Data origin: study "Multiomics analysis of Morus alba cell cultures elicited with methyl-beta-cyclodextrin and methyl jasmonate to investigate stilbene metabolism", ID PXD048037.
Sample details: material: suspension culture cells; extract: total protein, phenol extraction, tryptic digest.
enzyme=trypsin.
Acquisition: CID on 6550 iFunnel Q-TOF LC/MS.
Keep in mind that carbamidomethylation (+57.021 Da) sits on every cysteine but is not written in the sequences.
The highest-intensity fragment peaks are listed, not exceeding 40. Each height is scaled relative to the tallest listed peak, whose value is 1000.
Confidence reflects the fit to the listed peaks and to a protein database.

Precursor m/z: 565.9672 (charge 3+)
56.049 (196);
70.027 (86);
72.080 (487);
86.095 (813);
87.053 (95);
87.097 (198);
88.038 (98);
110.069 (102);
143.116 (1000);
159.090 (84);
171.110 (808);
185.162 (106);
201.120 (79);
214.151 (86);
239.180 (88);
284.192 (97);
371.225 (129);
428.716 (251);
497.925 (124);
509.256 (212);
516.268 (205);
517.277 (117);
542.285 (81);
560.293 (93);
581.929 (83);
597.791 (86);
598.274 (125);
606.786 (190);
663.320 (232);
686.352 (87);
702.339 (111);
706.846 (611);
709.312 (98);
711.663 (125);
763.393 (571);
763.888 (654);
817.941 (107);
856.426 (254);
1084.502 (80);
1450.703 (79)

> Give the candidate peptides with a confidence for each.
AVLSLQNNPGWGFHR
Match confidence: strong

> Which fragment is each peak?
* 72.08 = immonium V
* 86.10 = immonium L/I
* 87.10 = immonium L/I+i
* 110.07 = immonium H
* 143.12 = a2
* 159.09 = immonium W
* 171.11 = b2
* 284.19 = b3
* 371.23 = b4
* 428.72 = y7²⁺
* 509.26 = y13³⁺
* 516.27 = y4
* 542.29 = y14³⁺
* 560.29 = prec-NH3³⁺
* 598.27 = y10-NH3²⁺
* 606.79 = y10²⁺
* 663.32 = y11²⁺
* 702.34 = y5
* 706.85 = y12²⁺
* 763.39 = y13²⁺
* 763.89 = y13²⁺+i
* 856.43 = y7
* 1084.50 = y9